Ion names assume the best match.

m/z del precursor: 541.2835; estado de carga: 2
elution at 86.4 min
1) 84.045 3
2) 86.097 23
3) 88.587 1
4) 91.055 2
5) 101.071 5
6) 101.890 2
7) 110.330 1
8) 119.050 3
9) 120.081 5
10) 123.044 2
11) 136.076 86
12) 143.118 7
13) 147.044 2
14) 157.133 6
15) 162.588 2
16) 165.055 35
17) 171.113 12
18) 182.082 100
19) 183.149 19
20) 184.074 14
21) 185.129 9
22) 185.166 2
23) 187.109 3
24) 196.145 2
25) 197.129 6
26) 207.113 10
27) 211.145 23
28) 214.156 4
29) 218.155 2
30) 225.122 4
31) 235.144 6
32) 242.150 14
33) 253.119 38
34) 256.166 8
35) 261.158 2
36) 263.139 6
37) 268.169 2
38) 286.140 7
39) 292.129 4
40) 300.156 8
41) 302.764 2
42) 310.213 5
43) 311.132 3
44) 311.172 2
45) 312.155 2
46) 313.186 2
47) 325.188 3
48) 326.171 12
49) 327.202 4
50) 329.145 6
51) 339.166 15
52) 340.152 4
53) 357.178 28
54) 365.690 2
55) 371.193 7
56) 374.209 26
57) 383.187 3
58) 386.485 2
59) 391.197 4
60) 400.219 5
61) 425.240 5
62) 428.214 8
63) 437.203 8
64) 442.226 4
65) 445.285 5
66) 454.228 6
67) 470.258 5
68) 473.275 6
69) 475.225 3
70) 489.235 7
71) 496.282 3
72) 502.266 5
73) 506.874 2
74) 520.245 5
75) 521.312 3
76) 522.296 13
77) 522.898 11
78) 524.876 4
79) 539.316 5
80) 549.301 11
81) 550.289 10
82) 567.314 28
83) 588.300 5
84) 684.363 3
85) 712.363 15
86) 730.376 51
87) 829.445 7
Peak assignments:
m/z 182.082: y1
m/z 253.119: y2
m/z 242.150: b2
m/z 357.178: b3
m/z 454.228: b4
m/z 567.314: b5
m/z 730.376: b6
m/z 829.445: b7
m/z 225.122: b2-NH3
m/z 339.166: b3-H2O
m/z 340.152: b3-NH3
m/z 437.203: b4-NH3
m/z 549.301: b5-H2O
m/z 550.289: b5-NH3
m/z 712.363: b6-H2O
m/z 101.071: a1
m/z 214.156: a2
m/z 539.316: a5
m/z 143.118: internal VA-CO
m/z 171.113: internal VA
m/z 183.149: internal PI-CO
m/z 211.145: internal PI
m/z 235.144: internal YV-CO
m/z 263.139: internal YV
m/z 326.171: internal LDP
m/z 374.209: internal PIY
m/z 473.275: internal PIYV
m/z 489.235: internal DPIY
m/z 84.045: immonium Q-NH3
m/z 86.097: immonium L/I
m/z 136.076: immonium Y
Sequence: QLDPIYVAY
ID confidence: 0.99
Molecular formula: C52H76N10O15; Precursor error: +3.0 ppm; Explained intensity: 68%; Residues the ladder does not order: Q1-L2

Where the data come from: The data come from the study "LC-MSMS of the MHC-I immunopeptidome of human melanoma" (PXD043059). The sample was sourced from Homo sapiens. Recorded for this sample: extract: MHC class I immunoprecipitated peptides. Measurement was carried out with no protease digestion. Acquisition was done on orbitrap.